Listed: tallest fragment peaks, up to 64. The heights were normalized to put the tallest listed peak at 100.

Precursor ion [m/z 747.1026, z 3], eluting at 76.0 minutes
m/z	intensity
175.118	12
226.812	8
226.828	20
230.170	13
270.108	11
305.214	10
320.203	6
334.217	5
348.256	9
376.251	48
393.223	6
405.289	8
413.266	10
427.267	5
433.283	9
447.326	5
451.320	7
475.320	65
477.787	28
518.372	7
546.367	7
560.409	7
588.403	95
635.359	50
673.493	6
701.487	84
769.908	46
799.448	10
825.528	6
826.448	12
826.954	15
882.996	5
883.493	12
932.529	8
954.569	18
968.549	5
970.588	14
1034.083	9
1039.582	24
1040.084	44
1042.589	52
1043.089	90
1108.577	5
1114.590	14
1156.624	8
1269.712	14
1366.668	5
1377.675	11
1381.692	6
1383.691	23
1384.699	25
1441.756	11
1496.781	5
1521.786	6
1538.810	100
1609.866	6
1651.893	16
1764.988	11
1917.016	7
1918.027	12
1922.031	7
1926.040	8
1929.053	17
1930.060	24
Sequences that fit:
- (+304.21)-AVLLPGDLSDEK(+304.21)FAR	confident
Modified residues: a TMTpro tag on the N-terminus and a TMTpro tag on K12
Share of listed intensity explained: 59%
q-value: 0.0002
Order not fixed by the main ion series: G6-D7, S9-D10, F13-A14
Assigned peaks:
175.118  y1
270.108  internal PGD
305.214  intact tag
348.256  a1
376.251  b1
393.223  y3
413.266  y4 2+
447.326  a2
475.320  b2
477.787  y5 2+
560.409  a3
588.403  b3
635.359  y8 2+
673.493  a4
701.487  b4
769.908  y11 2+
825.528  y4
826.448  y12 2+
826.954  y12 2+ M+1
882.996  y13 2+
932.529  y14 2+
954.569  y5
970.588  b7
1156.624  y7
1269.712  y8
1441.756  y10
1521.786  y11-NH3
1538.810  y11
1651.893  y12
1764.988  y13

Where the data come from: The digest was prepared with trypsin. MS/MS acquired on Orbitrap Fusion Lumos.